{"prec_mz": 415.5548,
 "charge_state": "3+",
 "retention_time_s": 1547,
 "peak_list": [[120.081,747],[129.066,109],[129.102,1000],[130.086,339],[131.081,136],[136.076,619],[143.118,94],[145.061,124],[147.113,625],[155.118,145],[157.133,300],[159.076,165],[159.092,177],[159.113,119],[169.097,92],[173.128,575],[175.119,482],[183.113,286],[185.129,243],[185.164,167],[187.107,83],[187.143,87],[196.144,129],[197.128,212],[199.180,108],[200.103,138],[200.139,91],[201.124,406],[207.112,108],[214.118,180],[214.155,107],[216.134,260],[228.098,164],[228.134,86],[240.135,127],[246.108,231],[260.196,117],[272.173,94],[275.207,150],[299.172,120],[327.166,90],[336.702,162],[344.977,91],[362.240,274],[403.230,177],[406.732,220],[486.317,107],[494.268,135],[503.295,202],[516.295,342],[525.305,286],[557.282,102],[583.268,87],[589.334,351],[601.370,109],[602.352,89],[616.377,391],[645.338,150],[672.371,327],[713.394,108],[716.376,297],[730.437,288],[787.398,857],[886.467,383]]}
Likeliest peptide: LSGTVDFYSKK
Estimated probability: 99%
Modifications: none | Monoisotopic mass: 1243.6449 Da | Matched intensity: 54% | Order not shown by the fragments: L1-S2, G3-T4
Peak identities: [(120.081, "Imm-F"), (129.102, "y1-H2O"), (130.086, "y1-NH3"), (131.081, "int GT-CO"), (136.076, "Imm-Y"), (145.061, "int SG"), (147.113, "y1"), (159.076, "int GT"), (173.128, "a2"), (183.113, "b2-H2O"), (201.124, "b2"), (216.134, "int SK"), (228.098, "int SGT-H2O"), (240.135, "b3-H2O"), (246.108, "int SGT"), (275.207, "y2"), (362.240, "y3"), (525.305, "y4"), (557.282, "y10-H2O 2+"), (672.371, "y5"), (787.398, "y6"), (886.467, "y7")]

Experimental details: Digest: trypsin. Instrument: Q Exactive HF, HCD.